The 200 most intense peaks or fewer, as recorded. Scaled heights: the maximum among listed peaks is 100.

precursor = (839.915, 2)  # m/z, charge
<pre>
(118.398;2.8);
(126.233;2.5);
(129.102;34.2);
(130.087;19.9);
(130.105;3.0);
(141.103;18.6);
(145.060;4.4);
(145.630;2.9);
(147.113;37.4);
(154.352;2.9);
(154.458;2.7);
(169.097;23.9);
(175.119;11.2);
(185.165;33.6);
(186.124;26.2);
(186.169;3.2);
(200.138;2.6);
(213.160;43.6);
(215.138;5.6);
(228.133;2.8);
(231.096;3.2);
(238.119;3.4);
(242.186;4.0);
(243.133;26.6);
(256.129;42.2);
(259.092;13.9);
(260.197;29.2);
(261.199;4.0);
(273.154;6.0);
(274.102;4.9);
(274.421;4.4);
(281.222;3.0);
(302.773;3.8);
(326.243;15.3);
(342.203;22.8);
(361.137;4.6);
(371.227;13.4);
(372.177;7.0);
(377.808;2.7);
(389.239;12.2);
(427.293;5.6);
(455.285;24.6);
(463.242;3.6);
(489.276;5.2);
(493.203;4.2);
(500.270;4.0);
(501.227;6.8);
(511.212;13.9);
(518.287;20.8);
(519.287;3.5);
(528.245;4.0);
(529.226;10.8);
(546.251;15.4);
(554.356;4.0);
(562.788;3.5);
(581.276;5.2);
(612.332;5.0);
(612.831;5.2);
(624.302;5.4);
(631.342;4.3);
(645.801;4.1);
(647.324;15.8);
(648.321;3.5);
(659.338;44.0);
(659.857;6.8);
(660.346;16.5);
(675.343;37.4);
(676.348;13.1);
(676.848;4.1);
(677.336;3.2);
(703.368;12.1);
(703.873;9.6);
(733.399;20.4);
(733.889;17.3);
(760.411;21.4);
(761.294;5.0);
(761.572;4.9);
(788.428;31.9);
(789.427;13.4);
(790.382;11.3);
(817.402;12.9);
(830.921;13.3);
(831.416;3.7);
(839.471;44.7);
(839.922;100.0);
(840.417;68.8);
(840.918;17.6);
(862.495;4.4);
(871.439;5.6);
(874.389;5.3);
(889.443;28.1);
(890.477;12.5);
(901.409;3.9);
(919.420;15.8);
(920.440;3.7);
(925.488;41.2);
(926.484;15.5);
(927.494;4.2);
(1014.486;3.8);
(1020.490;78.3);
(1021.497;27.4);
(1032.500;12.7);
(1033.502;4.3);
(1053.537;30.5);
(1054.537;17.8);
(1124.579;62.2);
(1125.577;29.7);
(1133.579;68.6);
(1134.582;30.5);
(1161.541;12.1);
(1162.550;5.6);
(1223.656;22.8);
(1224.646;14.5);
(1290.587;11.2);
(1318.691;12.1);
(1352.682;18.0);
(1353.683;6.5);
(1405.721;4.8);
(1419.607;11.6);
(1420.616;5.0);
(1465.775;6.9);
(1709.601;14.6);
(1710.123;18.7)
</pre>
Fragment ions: 147.113 (y1 +K), 260.197 (y2 +L), 389.239 (y3 +E), 518.287 (y4 +E), 647.324 (y5 +E), 760.411 (y6 +L), 889.443 (y7 +E), 1020.490 (y8 +M), 1133.579 (y9 +I), 1318.691 (y10 +K[+57.0215]), 659.857 (y10(2+)), 1405.721 (y11 +S), 703.368 (y11(2+)), 145.060 (b2 +SG), 274.102 (b3 +E), 361.137 (b4 +S), 546.251 (b5 +K[+57.0215]), 659.338 (b6 +I), 790.382 (b7 +M), 919.420 (b8 +E), 1032.500 (b9 +L), 1161.541 (b10 +E), 581.276 (b10(2+)), 1290.587 (b11 +E), 645.801 (b11(2+)), 1419.607 (b12 +E), 129.102 (y1-H2O), 130.087 (y1-NH3), 242.186 (y2-H2O), 371.227 (y3-H2O), 500.270 (y4-H2O), 871.439 (y7-H2O), 528.245 (b5-H2O), 529.226 (b5-NH3), 901.409 (b8-H2O), 1014.486 (b9-H2O), 631.342 (a6), 830.921 (prec-H2O(2+)), 215.138 (int EL-CO), 231.096 (int EE-CO), 243.133 (int EL), 259.092 (int EE), 273.154 (int SK[+57.0215]), 372.177 (int ELE), 130.105 (y1-H2O M+1), 261.199 (y2 M+1), 519.287 (y4 M+1), 660.346 (b6 M+1), 703.873 (y11(2+) M+1), 831.416 (prec-H2O(2+) M+1), 1021.497 (y8 M+1), 1033.502 (b9 M+1), 1134.582 (y9 M+1), 1162.550 (b10 M+1), 1420.616 (b12 M+1)
Assignment: SGESK[+57.0215]IMELEEELK (high, 90%)
Modified residues: carbamidomethylation on K5 | Formula: C70H119N17O28S | Share of listed intensity explained: 42% | Backbone bonds with an ion: 12 of 13 | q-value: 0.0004 | Protein: Tropomyosin-2 (Tm2, P09491) | Order taken from the database: S1-G2

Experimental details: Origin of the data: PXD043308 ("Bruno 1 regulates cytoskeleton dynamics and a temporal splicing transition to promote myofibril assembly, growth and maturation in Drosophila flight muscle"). The biological material was derived from Drosophila melanogaster. Experimental condition: material: flight muscle. Proteins were subjected to digestion with trypsin. Tandem mass spectra were obtained on Q Exactive HF by means of HCD fragmentation.